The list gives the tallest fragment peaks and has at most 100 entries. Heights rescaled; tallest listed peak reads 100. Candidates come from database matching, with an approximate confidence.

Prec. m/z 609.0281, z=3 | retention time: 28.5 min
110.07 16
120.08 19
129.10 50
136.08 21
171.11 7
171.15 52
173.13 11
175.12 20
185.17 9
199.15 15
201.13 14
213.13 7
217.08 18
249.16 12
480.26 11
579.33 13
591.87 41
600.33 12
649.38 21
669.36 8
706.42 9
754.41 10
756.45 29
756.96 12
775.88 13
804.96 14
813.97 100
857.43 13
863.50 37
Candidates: {"VVDTLDGLGRTPTLIVR": 0.90}
Modifications: none | Elemental formula: C80H141N23O25 | Calculated monoisotopic mass: 1824.0469 Da | Precursor error: +8.5 ppm | Intensity explained: 58% | Protein: 4-hydroxy-3-methylbut-2-enyl diphosphate reductase (ispH, A0A8S0WGN4) | Residues: 54-70 | Organism: Acididesulfobacillus acetoxydans | Residues whose order the peaks leave open: T4-L5, G7-V16
Interpreted peaks: int. GL = 171.11, a2 = 171.15, y1 = 175.12, b2 = 199.15, int. DT = 217.08, y11++ = 591.87, y12++ = 649.38, y14++ = 756.45, y15-H2O++ = 804.96, y15++ = 813.97, y16++ = 863.50

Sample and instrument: Organism(s): Acididesulfobacillus acetoxydans. Conditions of this sample: strain: DSM 29876; material: cells; medium: anoxic basal medium with glycerol and yeast extract; time: mid-exponential phase; treatment: sulfate as electron acceptor (20 mM sulfate). Peptides were produced with trypsin as the protease. The mass spectrometer used was Orbitrap Exploris 480, with HCD as the fragmentation method.